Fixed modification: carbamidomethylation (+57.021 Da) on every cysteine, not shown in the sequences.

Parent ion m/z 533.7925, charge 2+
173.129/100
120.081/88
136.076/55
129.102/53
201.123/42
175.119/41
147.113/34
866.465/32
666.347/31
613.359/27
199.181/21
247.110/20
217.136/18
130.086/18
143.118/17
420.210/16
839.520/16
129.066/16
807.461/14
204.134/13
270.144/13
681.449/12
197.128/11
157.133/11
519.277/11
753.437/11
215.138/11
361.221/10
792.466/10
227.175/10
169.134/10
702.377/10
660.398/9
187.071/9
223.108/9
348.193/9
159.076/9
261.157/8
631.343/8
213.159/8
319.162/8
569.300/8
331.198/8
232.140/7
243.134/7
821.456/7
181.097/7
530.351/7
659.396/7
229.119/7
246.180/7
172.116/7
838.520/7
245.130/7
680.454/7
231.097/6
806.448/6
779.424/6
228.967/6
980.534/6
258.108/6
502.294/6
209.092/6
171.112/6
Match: SLSIFVTDGK
Match confidence: high, 99%
Mods: none | Calculated monoisotopic mass: 1065.5706 Da | Error: -0.2 ppm | Precursor neutral mass: 1065.570 Da | Order taken from the database: S1-L2
Marked peaks:
173.129/100 a_2
120.081/88 immonium F
136.076/55 unknown
129.102/53 y_1-H2O
201.123/42 b_2
175.119/41 unknown
147.113/34 y_1
866.465/32 y_8
666.347/31 y_6
613.359/27 unknown
199.181/21 unknown
247.110/20 unknown
217.136/18 unknown
130.086/18 y_1-NH3
143.118/17 unknown
420.210/16 y_4
839.520/16 unknown
129.066/16 unknown
807.461/14 unknown
204.134/13 y_2
270.144/13 b_3-H2O
681.449/12 unknown
197.128/11 unknown
157.133/11 unknown
519.277/11 y_5
753.437/11 unknown
215.138/11 unknown
361.221/10 unknown
792.466/10 unknown
227.175/10 unknown
169.134/10 unknown
702.377/10 unknown
660.398/9 unknown
187.071/9 unknown
223.108/9 unknown
348.193/9 int(SIF)
159.076/9 unknown
261.157/8 unknown
631.343/8 unknown
213.159/8 unknown
319.162/8 y_3
569.300/8 unknown
331.198/8 unknown
232.140/7 unknown
243.134/7 unknown
821.456/7 unknown
181.097/7 unknown
530.351/7 unknown
659.396/7 unknown
229.119/7 unknown
246.180/7 unknown
172.116/7 unknown
838.520/7 unknown
245.130/7 unknown
680.454/7 unknown
231.097/6 unknown
806.448/6 unknown
779.424/6 y_7
228.967/6 unknown
980.534/6 unknown
258.108/6 unknown
502.294/6 unknown
209.092/6 unknown
171.112/6 unknown

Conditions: Conditions of this sample: organism: Metallosphaera javensis and Candidatus Micrarchaeota ARM-1; material: whole cells; treatment: co-culture with symbiont ARM-1. The enzyme used for digestion was trypsin. Acquired on Orbitrap Exploris 480 with HCD.